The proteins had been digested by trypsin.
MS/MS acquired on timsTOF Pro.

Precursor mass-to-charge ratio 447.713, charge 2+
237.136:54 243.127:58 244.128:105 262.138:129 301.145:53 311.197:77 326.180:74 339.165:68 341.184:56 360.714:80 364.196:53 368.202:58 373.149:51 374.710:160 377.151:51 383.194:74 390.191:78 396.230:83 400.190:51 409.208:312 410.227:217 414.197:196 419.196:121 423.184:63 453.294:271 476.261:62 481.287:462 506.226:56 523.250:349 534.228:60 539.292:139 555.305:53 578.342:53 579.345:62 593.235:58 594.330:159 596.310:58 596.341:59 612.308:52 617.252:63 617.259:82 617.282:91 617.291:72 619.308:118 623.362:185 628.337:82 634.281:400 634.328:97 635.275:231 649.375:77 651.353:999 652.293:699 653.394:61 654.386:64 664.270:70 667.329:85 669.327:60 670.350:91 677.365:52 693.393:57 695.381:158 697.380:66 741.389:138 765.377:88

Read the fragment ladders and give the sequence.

The precursor at m/z 447.713 with charge 2+ has a neutral mass of 893.411 Da.

Starting from water plus a proton (19.018), the y series reads from the C-terminus:
y2 262.138: +243.120 = a gap consistent with D + K, or G + W, or R + S
y3 409.208: +147.070 = F
y4 523.250: +114.042 = N
y5 652.293: +129.043 = E
y6 765.377: +113.084 = L/I
Step from the final y ion to the whole peptide (MH+): 129.04 = E

Together the steps give ELENF<243.120>, with each open stretch written as its mass. Leu and Ile weigh the same, so both are written L.

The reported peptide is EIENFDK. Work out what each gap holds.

Gap 243.120 -> DK (243.122)
Peptide mass: 893.413 Da (calculated).

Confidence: high, 95%
Explained peaks: 244.128 y2-H2O, 262.138 y2, 383.194 y6(2+), 409.208 y3, 506.226 y4-NH3, 523.250 y4, 634.281 y5-H2O, 652.293 y5, 765.377 y6